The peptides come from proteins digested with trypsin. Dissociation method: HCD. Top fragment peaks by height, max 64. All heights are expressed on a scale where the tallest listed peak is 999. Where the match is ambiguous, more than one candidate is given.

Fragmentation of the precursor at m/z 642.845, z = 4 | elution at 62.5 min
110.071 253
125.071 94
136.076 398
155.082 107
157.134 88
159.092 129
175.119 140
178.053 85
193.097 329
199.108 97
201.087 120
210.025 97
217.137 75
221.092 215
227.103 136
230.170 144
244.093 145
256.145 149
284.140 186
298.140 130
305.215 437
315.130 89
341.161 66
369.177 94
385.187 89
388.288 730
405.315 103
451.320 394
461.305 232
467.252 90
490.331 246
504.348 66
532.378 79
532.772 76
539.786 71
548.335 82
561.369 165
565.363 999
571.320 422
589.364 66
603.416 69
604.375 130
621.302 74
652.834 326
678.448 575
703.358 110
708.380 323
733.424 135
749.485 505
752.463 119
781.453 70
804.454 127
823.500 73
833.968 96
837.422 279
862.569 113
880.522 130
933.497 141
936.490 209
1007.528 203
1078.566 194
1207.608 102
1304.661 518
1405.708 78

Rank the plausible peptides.
GYVK[TMTpro]AGPWTPEAAVEHPEAVR
How sure: 0.99

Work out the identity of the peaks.
110.071 (immonium H), 136.076 (immonium Y), 159.092 (immonium W), 175.119 (y(1)), 193.097 (a(2)), 221.092 (b(2)), 298.140 (internal PEA), 305.215 (whole tag), 341.161 (internal GPW), 369.177 (internal PEAA), 385.187 (internal PWT), 539.786 (y(10)++), 561.369 (internal K[TMTpro]AG), 571.320 (y(5)), 603.416 (internal VK[TMTpro]A), 652.834 (y(12)++), 703.358 (y(13)++), 708.380 (y(6)), 752.463 (b(4)), 823.500 (b(5)), 837.422 (y(7)), 880.522 (b(6)), 936.490 (y(8)), 1007.528 (y(9)), 1078.566 (y(10)), 1207.608 (y(11)), 1304.661 (y(12)), 1405.708 (y(13))

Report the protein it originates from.
Betaine--homocysteine S-methyltransferase 1 (Bhmt, O35490, Mus musculus), residues 37 to 57 (not unique: other genes encoding it, 1).

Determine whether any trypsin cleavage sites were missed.
The chain stayed uncut after K4, which makes 1.

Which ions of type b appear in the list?
b2, b4, b5 and b6.

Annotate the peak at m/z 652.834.
Peak at m/z 652.834, assigned y(12)++: the last 12 residues (PEAAVEHPEAVR), charge 2+.